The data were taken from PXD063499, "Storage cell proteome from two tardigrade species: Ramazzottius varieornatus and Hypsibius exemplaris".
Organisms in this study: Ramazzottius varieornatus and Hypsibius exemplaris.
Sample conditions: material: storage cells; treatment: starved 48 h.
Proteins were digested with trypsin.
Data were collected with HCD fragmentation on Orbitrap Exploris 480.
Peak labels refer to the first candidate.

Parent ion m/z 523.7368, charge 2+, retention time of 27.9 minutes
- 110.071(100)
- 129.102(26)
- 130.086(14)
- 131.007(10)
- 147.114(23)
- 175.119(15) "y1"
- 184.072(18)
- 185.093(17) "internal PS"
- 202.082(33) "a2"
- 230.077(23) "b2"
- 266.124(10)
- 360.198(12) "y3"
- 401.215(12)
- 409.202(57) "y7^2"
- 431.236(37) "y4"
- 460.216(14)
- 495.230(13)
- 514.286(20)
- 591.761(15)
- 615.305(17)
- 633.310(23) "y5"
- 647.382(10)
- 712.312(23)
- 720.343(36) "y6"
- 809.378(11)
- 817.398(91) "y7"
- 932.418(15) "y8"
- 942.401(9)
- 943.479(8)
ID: NDPSW[+15.9949]AQGR (good, 90%)
Mods: oxidation on W5
Formula: C43H63N15O16
Observed mass: 1045.459 Da
Residues whose order the peaks leave open: Q7-G8